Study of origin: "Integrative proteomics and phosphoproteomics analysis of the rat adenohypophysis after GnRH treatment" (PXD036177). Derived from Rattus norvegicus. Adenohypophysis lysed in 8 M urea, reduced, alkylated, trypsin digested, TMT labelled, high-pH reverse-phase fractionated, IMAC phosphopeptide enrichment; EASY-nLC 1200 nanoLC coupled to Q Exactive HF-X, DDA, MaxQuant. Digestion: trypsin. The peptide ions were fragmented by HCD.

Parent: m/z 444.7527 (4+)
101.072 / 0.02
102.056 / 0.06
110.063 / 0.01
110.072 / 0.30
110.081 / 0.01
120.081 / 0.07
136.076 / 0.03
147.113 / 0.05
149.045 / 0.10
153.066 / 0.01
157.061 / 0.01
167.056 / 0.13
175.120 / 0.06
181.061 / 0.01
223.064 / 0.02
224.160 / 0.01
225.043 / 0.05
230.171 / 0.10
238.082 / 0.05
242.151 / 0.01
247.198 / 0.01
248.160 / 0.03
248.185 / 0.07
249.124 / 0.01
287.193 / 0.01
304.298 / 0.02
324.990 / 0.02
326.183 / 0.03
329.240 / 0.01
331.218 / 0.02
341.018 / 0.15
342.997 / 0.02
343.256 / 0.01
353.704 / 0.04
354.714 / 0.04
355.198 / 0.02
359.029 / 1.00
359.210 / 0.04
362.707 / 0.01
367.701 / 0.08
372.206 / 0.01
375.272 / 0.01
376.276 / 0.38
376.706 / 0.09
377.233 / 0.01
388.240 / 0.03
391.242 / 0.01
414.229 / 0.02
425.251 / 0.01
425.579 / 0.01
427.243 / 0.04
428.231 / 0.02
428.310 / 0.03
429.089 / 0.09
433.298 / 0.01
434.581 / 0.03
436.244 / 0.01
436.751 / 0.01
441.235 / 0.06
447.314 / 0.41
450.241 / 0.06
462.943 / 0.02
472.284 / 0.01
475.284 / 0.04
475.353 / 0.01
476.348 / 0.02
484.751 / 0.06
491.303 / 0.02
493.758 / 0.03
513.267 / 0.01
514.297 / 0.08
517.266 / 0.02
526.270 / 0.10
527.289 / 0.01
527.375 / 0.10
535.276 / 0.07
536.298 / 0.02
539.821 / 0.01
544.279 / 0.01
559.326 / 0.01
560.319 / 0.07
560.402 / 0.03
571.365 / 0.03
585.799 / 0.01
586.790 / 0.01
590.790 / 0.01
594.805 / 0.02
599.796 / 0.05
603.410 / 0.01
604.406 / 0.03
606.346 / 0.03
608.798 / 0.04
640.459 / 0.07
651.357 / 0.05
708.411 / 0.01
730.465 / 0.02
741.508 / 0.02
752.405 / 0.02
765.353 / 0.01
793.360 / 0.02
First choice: (+229.16)-FHHTFSTEIAK(+229.16)
Certainty: very strong, 99%
Monoisotopic mass: 1774.9772 Da; Matched intensity: 39%; Source protein: Protein disulfide-isomerase A4 (Pdia4, P38659); Observed mass: 1774.982 Da; Residues the ladder does not order: F1-H2
Peak assignments: y2 (447.314) | y1 (376.276) | immonium H (110.072) | tag ion (230.171) | b4++ (376.706) | b2 (514.297) | b4-H2O++ (367.701) | immonium F (120.081) | b7-H2O++ (535.276) | immonium E (102.056) | b6-H2O++ (484.751) | b5++ (450.241) | b5-H2O++ (441.235) | b3 (651.357) | b8-H2O++ (599.796) | b8++ (608.798) | b3++ (326.183) | b6++ (493.758) | y3 (560.402) | b4 (752.405) | y2++ (224.160) | b7++ (544.279)